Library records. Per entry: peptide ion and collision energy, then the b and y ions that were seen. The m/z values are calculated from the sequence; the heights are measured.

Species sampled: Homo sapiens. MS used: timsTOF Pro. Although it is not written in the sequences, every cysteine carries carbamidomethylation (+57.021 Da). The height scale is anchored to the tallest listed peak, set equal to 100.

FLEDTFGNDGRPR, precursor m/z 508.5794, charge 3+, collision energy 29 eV
[243.151, 56] "y4++"
[386.196, 89] "y7++"
[459.731, 52] "y8++"
[485.294, 28] "y4+"
[505.229, 38] "b4+"
[510.254, 43] "y9++"
[567.768, 100] "y10++"
[632.289, 83] "y11++"
[688.831, 4] "y12++"
[753.345, 22] "b6+"
[771.386, 14] "y7+"
[918.454, 21] "y8+"
[1263.571, 16] "y11+"

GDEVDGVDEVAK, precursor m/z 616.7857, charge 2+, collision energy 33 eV
[302.098, 67] "b3+"
[401.167, 100] "b4+"
[561.288, 70] "y5+"
[660.356, 61] "y6+"
[717.378, 46] "y7+"
[832.405, 87] "y8+"
[1060.516, 85] "y10+"

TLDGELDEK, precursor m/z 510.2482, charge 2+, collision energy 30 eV
[215.139, 97] "b2+"
[276.155, 56] "y2+"
[330.166, 35] "b3+"
[391.182, 85] "y3+"
[504.266, 89] "y4+"
[633.309, 81] "y5+"
[690.330, 58] "y6+"
[805.357, 100] "y7+"
[918.441, 41] "y8+"

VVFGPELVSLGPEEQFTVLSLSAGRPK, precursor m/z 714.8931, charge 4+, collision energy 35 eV
[403.234, 69] "b4+"
[528.325, 62] "y5+"
[615.357, 42] "y6+"
[629.329, 56] "b6+"
[728.441, 34] "y7+"
[742.413, 66] "b7+"
[815.473, 46] "y8+"
[831.446, 55] "y15++"
[879.973, 73] "y16++"
[908.484, 100] "y17++"
[928.557, 74] "y9+"
[1027.626, 32] "y10+"

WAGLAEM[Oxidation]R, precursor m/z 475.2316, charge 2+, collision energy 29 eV
[451.197, 24] "y3+"
[522.234, 100] "y4+"
[628.309, 29] "b6+"
[635.318, 87] "y5+"
[692.340, 25] "y6+"
[763.377, 13] "y7+"

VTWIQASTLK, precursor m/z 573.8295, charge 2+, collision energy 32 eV
[361.245, 20] "y3+"
[387.203, 19] "b3+"
[448.277, 28] "y4+"
[519.314, 57] "y5+"
[647.372, 100] "y6+"
[699.382, 8] "b6+"
[760.456, 55] "y7+"
[946.536, 19] "y8+"
[1047.583, 29] "y9+"

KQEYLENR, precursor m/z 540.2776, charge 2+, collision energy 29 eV
[418.204, 97] "y3+"
[531.289, 79] "y4+"
[694.352, 79] "y5+"
[823.394, 92] "y6+"
[951.453, 100] "y7+"

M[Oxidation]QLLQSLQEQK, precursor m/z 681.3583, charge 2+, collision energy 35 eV
[275.171, 32] "y2+"
[276.101, 100] "b2+"
[389.185, 17] "b3+"
[502.269, 23] "b4+"
[532.273, 42] "y4+"
[630.328, 26] "b5+"
[645.357, 33] "y5+"
[732.389, 31] "y6+"
[860.447, 27] "y7+"
[973.531, 19] "y8+"

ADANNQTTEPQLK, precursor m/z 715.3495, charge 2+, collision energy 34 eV
[485.308, 72] "y4+"
[486.194, 42] "b5+"
[614.253, 54] "b6+"
[614.351, 43] "y5+"
[715.301, 56] "b7+"
[715.398, 74] "y6+"
[816.446, 100] "y7+"
[944.505, 74] "y8+"
[1172.591, 46] "y10+"

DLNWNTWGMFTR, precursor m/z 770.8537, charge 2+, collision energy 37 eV
[229.118, 22] "b2+"
[276.167, 18] "y2+"
[343.161, 30] "b3+"
[423.235, 36] "y3+"
[529.241, 17] "b4+"
[554.276, 18] "y4+"
[611.297, 48] "y5+"
[744.331, 19] "b6+"
[797.376, 25] "y6+"
[898.424, 42] "y7+"
[1012.467, 100] "y8+"
[1118.472, 14] "b9+"
[1198.546, 17] "y9+"
[1312.589, 20] "y10+"

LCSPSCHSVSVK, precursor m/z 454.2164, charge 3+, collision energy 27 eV
[246.181, 66] "y2+"
[333.213, 46] "y3+"
[432.282, 49] "y4+"
[452.221, 89] "y8++"
[500.748, 100] "y9++"
[519.314, 34] "y5+"
[544.264, 43] "y10++"
[656.373, 54] "y6+"
[903.435, 38] "y8+"
[1000.488, 48] "y9+"

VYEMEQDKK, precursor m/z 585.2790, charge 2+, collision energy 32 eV
[392.182, 76] "b3+"
[518.293, 81] "y4+"
[523.222, 100] "b4+"
[647.336, 85] "y5+"
[652.265, 48] "b5+"
[778.376, 73] "y6+"
[780.323, 46] "b6+"
[907.419, 56] "y7+"
[1023.445, 38] "b8+"
[1070.482, 63] "y8+"

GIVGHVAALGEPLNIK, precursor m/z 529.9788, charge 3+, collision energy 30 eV
[374.240, 53] "y3+"
[438.259, 46] "b10++"
[464.262, 76] "b5+"
[487.324, 39] "y4+"
[563.330, 52] "b6+"
[584.377, 82] "y5+"
[634.367, 31] "b7+"
[705.404, 47] "b8+"
[713.419, 29] "y6+"
[770.441, 100] "y7+"
[818.488, 65] "b9+"
[875.510, 38] "b10+"
[883.525, 37] "y8+"
[1004.552, 21] "b11+"
[1025.599, 27] "y10+"
[1124.667, 58] "y11+"

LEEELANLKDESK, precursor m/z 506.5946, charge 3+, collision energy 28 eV
[478.214, 53] "y4+"
[509.282, 74] "y9++"
[606.309, 40] "y5+"
[638.325, 6] "y11++"
[702.846, 100] "y12++"
[719.393, 70] "y6+"
[799.383, 42] "b7+"
[833.436, 60] "y7+"
[904.473, 32] "y8+"
[1017.557, 83] "y9+"
[1146.600, 46] "y10+"